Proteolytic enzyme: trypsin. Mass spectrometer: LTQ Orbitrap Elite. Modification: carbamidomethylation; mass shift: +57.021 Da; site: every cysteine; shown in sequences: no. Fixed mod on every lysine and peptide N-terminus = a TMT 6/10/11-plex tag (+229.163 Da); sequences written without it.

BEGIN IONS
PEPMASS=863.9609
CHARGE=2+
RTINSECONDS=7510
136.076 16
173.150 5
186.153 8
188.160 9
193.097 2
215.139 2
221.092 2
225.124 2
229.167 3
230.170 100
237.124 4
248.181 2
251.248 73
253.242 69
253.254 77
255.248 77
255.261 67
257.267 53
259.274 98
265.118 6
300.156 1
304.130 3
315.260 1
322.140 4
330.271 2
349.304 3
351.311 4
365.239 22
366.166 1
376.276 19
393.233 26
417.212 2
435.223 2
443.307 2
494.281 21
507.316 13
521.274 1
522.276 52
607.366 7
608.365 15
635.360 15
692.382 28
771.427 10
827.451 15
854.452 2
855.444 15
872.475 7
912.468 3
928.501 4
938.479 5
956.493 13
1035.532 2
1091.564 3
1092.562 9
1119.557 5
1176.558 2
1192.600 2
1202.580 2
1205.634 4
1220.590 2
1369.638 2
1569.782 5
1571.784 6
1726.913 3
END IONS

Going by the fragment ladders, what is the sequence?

Given a precursor m/z of 863.9609 and a charge of 2+, the neutral mass equals 1725.907 Da.

y series | from C-terminus | start H2O + H+ (19.018):
y1 376.276: +357.258 = K(+229.16)
y2 507.316: +131.040 = M
y3 608.365: +101.049 = T
y4 771.427: +163.062 = Y
y5 872.475: +101.048 = T
y6 1035.532: +163.057 = Y
y7 1092.562: +57.030 = G
y8 1205.634: +113.072 = L/I
MH+ - last y ion: 521.28 = a gap that fits E + Y, after taking off the terminal +229.16 (order open)

b series, N-terminal end first, starting from the mass of a proton (1.007):
b1 393.233: +392.226 = Y with the terminal +229.16
b2 522.276: +129.043 = E
b3 635.360: +113.084 = L/I
b4 692.382: +57.022 = G
b5 855.444: +163.062 = Y
b6 956.493: +101.049 = T
b7 1119.557: +163.064 = Y
Difference between MH+ less water and the last b ion: 589.35 = unidentified residues

We match the spectrum to YELGYTYTMK, calculated mass 1725.905 Da. These steps cannot tell L from I.

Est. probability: 99%
Fragment annotation: [(136.076, "Imm-Y"), (230.170, "tag ion"), (300.156, "int. ELG"), (304.130, "int. GYT-H2O"), (322.140, "int. GYT"), (365.239, "a1"), (366.166, "int. TYT"), (376.276, "y1"), (393.233, "b1"), (435.223, "int. LGYT"), (494.281, "a2"), (507.316, "y2"), (522.276, "b2"), (607.366, "a3"), (608.365, "y3"), (635.360, "b3"), (692.382, "b4"), (771.427, "y4"), (827.451, "a5"), (855.444, "b5"), (872.475, "y5"), (928.501, "a6"), (938.479, "b6-H2O"), (956.493, "b6"), (1035.532, "y6"), (1091.564, "a7"), (1092.562, "y7"), (1119.557, "b7"), (1205.634, "y8"), (1726.913, "prec")]